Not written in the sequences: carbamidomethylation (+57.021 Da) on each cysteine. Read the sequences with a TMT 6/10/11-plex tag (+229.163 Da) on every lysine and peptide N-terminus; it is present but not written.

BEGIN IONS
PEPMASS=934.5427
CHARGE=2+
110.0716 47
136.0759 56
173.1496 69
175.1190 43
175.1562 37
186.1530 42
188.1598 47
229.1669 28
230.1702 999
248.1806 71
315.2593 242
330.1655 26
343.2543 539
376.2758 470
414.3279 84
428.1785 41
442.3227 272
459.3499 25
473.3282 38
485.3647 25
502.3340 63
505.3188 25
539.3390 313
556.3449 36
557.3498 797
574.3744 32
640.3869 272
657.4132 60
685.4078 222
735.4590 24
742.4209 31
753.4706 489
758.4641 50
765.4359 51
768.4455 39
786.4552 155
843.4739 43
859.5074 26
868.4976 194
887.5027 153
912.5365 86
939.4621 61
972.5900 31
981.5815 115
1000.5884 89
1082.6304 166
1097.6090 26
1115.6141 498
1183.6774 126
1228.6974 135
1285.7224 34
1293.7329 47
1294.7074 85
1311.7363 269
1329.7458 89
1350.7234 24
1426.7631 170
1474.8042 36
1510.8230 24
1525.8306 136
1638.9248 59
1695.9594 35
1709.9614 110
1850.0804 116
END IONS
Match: LVDQTTLDLTYK
Certainty: high
PTMs: only the fixed ones
Chemical formula: C79[13C]8H144N16[15N]2O26
Theoretical neutral mass: 1867.0708 Da
Error: +0.0 ppm
Measured neutral mass: 1867.071 Da
Residues whose order the peaks leave open: none
Assignments: 376.28 y1, 539.34 y2, 640.39 y3, 753.47 y4, 868.50 y5, 981.58 y6, 1082.63 y7, 1183.68 y8, 1311.74 y9, 1426.76 y10, 1525.83 y11, 343.25 b1, 442.32 b2, 557.35 b3, 685.41 b4, 786.46 b5, 887.50 b6, 1000.59 b7, 1115.61 b8, 1228.70 b9, 1329.75 b10, 735.46 y4-H2O, 1293.73 y9-H2O, 1294.71 y9-NH3, 768.45 b5-H2O, 1097.61 b8-H2O, 1474.80 b11-H2O, 315.26 a1, 414.33 a2, 657.41 a4, 758.46 a5, 859.51 a6, 972.59 a7, 330.17 internal TLD, 136.08 Imm-Y, 230.17 whole tag

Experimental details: Organism: Staphylococcus aureus. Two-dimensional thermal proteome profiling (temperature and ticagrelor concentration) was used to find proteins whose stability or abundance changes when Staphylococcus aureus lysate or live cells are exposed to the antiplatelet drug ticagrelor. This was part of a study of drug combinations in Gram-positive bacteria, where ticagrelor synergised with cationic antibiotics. The sample: tmt mix: ticagrelor doses and temperatures (2D thermal proteome profiling). Proteins were cut into peptides with trypsin. What were the spectra measured on? Q Exactive.